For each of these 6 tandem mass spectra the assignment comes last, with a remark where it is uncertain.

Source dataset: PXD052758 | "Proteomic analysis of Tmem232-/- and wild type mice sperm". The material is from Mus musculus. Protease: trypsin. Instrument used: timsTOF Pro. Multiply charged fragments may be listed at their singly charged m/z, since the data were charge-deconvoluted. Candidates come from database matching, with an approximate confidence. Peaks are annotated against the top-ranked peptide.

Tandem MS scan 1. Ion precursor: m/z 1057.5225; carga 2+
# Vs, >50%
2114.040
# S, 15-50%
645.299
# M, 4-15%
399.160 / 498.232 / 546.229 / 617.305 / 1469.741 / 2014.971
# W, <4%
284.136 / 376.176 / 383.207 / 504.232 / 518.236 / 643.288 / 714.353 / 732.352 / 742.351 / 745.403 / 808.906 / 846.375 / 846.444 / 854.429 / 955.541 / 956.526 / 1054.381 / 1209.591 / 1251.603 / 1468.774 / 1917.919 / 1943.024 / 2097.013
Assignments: 376.176 [y3 +NN[Deamidated]K], 504.232 [y4 +Q], 732.352 [y6 +DL], 1469.741 [y13], 808.906 [y14++ +F], 1917.919 [y16 +WD], 2014.971 [y17 +P], 383.207 [b3 +VPW], 498.232 [b4 +D], 645.299 [b5 +F], 742.351 [b6 +P], 1251.603 [b11-H2O], 617.305 [a5], 714.353 [a6], 2114.040 [parent], 546.229 [internal PWDF], 643.288 [internal PWDFP]
Top hit: VPWDFPPDTTLLDLQNN[Deamidated]K - possible, 60% or VPWDFPPDTTLLDLQN[Deamidated]NK - possible, 40%
Protein match: Decorin (Dcn, P28654) | Residues: 70-87 | Observed mass: 2113.030 Da

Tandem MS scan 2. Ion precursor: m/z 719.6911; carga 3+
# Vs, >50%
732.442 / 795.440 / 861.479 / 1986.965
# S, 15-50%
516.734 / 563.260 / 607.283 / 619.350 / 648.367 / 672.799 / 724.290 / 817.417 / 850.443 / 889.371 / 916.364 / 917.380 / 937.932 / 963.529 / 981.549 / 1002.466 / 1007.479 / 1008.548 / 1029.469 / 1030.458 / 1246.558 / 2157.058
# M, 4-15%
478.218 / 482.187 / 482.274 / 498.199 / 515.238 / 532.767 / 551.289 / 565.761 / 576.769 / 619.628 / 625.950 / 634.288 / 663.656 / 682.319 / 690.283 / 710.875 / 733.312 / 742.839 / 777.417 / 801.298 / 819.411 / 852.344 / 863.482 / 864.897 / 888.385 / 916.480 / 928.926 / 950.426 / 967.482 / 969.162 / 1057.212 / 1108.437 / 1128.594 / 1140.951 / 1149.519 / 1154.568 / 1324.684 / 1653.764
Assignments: 648.367 [y6], 795.440 [y7 +F], 981.549 [y9 +SV], 1128.594 [y10 +F], 1986.965 [y18], 478.218 [b5], 916.364 [b9], 1029.469 [b10 +I], 515.238 [b10++], 1653.764 [b16], 777.417 [y7-H2O], 963.529 [y9-H2O], 482.274 [y9-H2O++], 928.926 [y17-NH3++], 888.385 [a9], 2157.058 [parent]
Top hit: AVIGDHGDEIFSVFGSPFLK, carrying a sodium ion in place of a proton (+21.982 Da) at an undetermined site - possible, 40%
Observed mass: 2156.051 Da

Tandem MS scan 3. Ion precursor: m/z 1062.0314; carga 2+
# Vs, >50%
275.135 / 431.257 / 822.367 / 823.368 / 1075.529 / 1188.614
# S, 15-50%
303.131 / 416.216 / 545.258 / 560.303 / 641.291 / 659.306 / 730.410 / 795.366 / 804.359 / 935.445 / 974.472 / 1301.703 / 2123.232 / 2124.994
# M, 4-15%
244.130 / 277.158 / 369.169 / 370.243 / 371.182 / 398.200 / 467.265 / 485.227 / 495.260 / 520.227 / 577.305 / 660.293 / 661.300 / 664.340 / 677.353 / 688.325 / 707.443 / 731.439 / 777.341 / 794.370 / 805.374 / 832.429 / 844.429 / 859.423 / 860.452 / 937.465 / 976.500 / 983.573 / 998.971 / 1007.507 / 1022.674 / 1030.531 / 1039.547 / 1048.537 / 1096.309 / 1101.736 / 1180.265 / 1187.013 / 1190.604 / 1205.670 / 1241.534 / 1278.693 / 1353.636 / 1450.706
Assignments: 431.257 [y4], 560.303 [y5 +E], 730.410 [y7 +GL], 974.472 [y9 +DE], 1075.529 [y10 +T], 1188.614 [y11 +L], 1301.703 [y12 +L], 303.131 [b2 +[Delta:H(2)C(2)]-EF], 416.216 [b3 +L], 545.258 [b4 +E], 659.306 [b5 +N], 822.367 [b6 +Y], 935.445 [b7 +L], 1048.537 [b8 +L], 244.130 [y2-NH3], 398.200 [b3-H2O], 641.291 [b5-H2O], 804.359 [b6-H2O], 1030.531 [b8-H2O], 275.135 [a2], 794.370 [a6]
Top hit: [Delta:H(2)C(2)]-EFLENYLLTDEGLEAVNK - probable, 90%
Mods: an acetaldehyde adduct on the N-terminus | Calculated mass: 2122.0470 Da | Protein match: Maltose/maltodextrin-binding periplasmic protein (malE, P0AEX9) | Residues: 304-321 | Observed mass: 2122.048 Da | Order not shown by the fragments: E1-F2, D10-E11, G12-L13, A15-K18

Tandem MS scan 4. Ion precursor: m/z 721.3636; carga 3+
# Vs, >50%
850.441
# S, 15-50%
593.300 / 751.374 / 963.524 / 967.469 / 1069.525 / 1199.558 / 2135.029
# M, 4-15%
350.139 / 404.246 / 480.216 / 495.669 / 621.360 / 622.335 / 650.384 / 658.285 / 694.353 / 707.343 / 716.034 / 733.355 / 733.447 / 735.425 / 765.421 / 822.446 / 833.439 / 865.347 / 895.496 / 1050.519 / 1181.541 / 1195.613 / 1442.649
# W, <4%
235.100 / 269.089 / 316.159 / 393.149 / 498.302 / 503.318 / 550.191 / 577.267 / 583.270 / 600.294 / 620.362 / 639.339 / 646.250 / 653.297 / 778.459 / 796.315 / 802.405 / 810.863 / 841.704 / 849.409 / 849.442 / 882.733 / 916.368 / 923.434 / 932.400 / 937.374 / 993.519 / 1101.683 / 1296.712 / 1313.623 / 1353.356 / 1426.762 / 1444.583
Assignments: 404.246 [y4], 503.318 [y5 +V], 650.384 [y6 +F], 765.421 [y7 +D], 967.469 [y9 +DS], 1199.558 [y11 +MT], 600.294 [y11++], 480.216 [b4], 593.300 [b5 +I], 694.353 [b6 +T], 751.374 [b7 +G], 850.441 [b8 +V], 963.524 [b9 +L], 1195.613 [b11 +MT], 923.434 [b17++], 1050.519 [y10-H2O], 1181.541 [y11-H2O], 733.355 [b7-H2O], 822.446 [a8]
Top hit: N[Deamidated]LHNITGVLMTDSDFVSAVK - possible, 60% or NLHN[Deamidated]ITGVLMTDSDFVSAVK - unlikely, 35%
Observed mass: 2161.069 Da

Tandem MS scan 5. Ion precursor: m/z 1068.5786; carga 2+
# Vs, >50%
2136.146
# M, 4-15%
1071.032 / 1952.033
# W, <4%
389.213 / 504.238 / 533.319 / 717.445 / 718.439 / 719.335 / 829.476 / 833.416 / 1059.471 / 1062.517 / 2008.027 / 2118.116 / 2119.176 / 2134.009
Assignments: 389.213 [y4], 504.238 [y5 +N[Deamidated]], 719.335 [y7 +SQ], 1952.033 [y18], 717.445 [b7], 2136.146 [parent]
Top hit: ALPGHLKPFETLLSQN[Deamidated]QGGK - likely, 70%
Observed mass: 2135.143 Da

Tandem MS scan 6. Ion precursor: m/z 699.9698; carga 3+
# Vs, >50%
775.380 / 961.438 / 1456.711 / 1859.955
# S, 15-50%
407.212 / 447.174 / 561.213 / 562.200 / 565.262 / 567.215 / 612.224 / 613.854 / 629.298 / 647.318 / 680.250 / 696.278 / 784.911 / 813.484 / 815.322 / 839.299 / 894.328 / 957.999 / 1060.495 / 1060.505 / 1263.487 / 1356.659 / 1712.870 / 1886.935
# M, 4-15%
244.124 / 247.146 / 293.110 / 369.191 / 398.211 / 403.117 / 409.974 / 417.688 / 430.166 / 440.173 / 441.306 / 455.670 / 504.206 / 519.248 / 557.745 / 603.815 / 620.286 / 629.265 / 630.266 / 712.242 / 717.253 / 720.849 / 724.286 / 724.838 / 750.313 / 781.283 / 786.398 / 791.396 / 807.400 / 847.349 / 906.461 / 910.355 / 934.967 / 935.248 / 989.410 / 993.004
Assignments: 519.248 [y4], 647.318 [y5 +Q], 775.380 [y6 +Q], 961.438 [y8 +N[Deamidated]A], 1060.505 [y9 +V], 447.174 [b3 +MEW], 561.213 [b4 +N], 724.286 [b5 +Y], 839.299 [b6 +D], 910.355 [b7 +A], 629.298 [y5-H2O]
Top hit: MEWNYDAQVN[Deamidated]AQQWADK - confident, 98%
Mods: deamidation on N10 | Calculated mass: 2096.8898 Da | Protein match: Cysteine-rich secretory protein 1 (Crisp1, Q03401) | Residues: 63-79 | Observed mass: 2096.888 Da | Order not shown by the fragments: M1-W3, N10-A11, W14-K17